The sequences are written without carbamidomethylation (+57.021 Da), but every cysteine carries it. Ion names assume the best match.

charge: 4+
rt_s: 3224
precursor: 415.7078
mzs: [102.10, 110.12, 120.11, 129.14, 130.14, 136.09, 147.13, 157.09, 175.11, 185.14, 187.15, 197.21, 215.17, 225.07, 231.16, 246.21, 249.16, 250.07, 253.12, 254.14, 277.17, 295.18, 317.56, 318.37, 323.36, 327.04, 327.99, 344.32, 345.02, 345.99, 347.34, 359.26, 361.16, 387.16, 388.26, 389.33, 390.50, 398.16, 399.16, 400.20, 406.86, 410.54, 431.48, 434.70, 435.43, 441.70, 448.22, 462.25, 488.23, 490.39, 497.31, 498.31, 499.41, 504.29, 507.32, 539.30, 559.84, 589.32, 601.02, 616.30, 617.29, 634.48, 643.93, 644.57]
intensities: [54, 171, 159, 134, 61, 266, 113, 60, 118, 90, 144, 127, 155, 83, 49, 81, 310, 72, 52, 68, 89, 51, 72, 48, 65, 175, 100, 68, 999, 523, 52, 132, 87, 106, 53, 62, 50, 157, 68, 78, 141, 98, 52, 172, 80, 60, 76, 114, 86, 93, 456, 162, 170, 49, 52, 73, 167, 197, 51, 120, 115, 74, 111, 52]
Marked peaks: y1 +R at 175.11, y3 +PK at 400.20, y4 +P at 497.31, y5 +H at 634.48, y7²⁺ +FS at 434.70, y8²⁺ +E at 499.41, y11²⁺ +SSD at 643.93, b2 +YL at 277.17, y1-H2O at 157.09, y5-H2O at 616.30, a2 at 249.16, imm(H) at 110.12, imm(F) at 120.11, imm(Y) at 136.09, y4 13C at 498.31
Leading candidate: YLPSSDEFSHPPKR
Confidence: 99%
Close rivals: nothing close
Monoisotopic mass: 1658.8053 Da
Precursor error: -1.9 ppm
Intensity explained: 31%
From protein: Gem (Nuclear organelle) associated protein 4 (Gemin4, Q6P6L6)
Protein positions: 189-202
Measured neutral mass: 1658.802 Da
Stretches of unproven order: Y1-L2, S4-D6, F8-S9, P12-K13

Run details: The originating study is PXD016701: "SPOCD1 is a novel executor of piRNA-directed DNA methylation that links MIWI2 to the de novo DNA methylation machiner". Derived from Mus musculus. Protease for the digest: trypsin. Recorded with HCD fragmentation (instrument: Orbitrap Fusion Lumos). Fragment m/z values are accurate only to about 0.5.